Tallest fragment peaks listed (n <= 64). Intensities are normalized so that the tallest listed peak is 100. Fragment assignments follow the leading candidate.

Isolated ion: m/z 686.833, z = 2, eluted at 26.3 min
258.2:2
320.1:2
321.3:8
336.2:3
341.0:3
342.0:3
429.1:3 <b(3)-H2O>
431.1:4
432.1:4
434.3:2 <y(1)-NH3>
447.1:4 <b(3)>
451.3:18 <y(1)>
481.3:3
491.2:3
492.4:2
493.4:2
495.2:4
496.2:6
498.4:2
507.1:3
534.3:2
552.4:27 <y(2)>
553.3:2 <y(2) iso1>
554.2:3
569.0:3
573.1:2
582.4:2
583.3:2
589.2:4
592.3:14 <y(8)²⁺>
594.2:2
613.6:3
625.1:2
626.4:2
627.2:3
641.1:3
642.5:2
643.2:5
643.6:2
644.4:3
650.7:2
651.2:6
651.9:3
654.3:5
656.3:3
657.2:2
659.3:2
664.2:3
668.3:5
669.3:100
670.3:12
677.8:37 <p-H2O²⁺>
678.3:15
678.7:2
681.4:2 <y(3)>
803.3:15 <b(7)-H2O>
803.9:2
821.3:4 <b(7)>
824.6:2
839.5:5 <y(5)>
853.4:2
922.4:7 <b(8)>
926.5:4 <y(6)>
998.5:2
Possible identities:
1. (+42.01)-M(+15.99)QESGTETK(+304.21), 99%
Mods: acetylation on the N-terminus, oxidation on M1 and a TMTpro tag on K9
Formula: C49[13C]7H94N12[15N]2O23S
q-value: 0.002
Organism: Homo sapiens
Residues the ladder does not order: Q2-E3, G5-T6

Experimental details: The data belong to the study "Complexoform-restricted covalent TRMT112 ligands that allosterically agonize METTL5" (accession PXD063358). The sample derives from Homo sapiens. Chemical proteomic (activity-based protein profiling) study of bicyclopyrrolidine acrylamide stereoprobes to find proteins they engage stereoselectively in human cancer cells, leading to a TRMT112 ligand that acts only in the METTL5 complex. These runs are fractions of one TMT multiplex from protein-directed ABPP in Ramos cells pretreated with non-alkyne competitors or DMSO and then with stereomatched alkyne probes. Recorded for this sample: strain: Ramos; material: cells; extract: streptavidin enrichment of probe-labelled proteins (protein-directed ABPP); method: TMT multiplex, MS3, Orbitrap; multiplexed conditions: DMSO or competitors FWG-1A, FWG-1B, FWG-2A, FWG-2B (50 µM, 3 h) followed by alkyne probes FWG-3A, FWG-3B, FWG-4A, FWG-4B (10 µM, 1 h); fraction: 02. The sample was digested using trypsin. MS/MS fragmentation: CID. Fragment tolerance: 0.5 m/z.